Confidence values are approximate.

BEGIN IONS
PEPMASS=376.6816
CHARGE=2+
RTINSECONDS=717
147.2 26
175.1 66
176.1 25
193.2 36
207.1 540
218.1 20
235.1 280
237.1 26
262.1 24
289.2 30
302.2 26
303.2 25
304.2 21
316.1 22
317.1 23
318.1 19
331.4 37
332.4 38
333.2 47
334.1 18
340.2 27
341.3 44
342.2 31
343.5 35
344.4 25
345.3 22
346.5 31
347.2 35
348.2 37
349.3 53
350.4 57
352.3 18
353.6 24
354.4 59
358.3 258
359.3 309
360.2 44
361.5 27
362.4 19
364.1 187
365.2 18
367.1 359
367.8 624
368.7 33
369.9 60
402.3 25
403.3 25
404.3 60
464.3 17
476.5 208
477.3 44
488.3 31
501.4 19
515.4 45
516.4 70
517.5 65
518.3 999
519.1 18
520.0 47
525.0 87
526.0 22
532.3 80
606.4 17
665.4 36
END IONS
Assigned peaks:
y1	147.2
y3	289.2
y4	404.3
y5	518.3
y6	665.4
b2	235.1
b3	349.3
a2	207.1
p-18^2+	367.8
y5 iso1	519.1
Assignment: SFNDAAK
Estimated confidence: secure, 99%
Other candidates: nothing close
Backbone bonds with an ion: 5 of 6 | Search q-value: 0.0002 | Neutral mass: 751.349 Da

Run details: The sample analysed here came from Haloferax volcanii. Enzyme: trypsin. Precursors were fragmented using CID; instrument: LTQ Orbitrap Velos. The fragment scans are low resolution (about ±0.5 m/z).